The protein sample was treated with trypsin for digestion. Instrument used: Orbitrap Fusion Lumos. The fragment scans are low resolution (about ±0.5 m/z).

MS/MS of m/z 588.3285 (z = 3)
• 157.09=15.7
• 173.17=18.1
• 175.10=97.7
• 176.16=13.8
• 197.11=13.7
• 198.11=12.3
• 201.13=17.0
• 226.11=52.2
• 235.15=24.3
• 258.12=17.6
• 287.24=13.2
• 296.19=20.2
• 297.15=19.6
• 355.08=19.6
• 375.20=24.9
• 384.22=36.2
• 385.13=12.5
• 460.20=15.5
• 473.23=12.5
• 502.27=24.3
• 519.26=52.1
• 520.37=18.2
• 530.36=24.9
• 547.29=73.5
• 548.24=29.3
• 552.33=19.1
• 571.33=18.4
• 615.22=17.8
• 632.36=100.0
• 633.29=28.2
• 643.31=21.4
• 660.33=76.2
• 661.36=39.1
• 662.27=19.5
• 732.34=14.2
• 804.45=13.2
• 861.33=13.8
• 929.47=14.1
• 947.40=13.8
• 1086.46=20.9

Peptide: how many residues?
15 residues in total.

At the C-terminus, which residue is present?
Arginine (R)

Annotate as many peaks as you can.
y1-H2O = 157.09; y1 = 175.10; b2-NH3 = 197.11; y4^2 = 296.19; y6^2 = 375.20; b4 = 384.22; b4 iso1 = 385.13; y3-H2O = 460.20; a5 = 519.26; b5 = 547.29; b5 iso1 = 548.24; y9^2 = 552.33; a6 = 632.36; b12^2 or b6-NH3 = 643.31; b6 = 660.33; b6 iso1 = 661.36; y6-NH3 = 732.34

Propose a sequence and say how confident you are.
RGIGYLPQEASIFRR
Conf.: high

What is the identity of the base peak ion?
m/z 632.36 is assigned as a6, that is, the first 6 residues (RGIGYL), charge 1+, minus CO.

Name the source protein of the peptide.
Lipopolysaccharide export system ATP-binding protein LptB (lptB, P0A9V3), residues 78 to 92.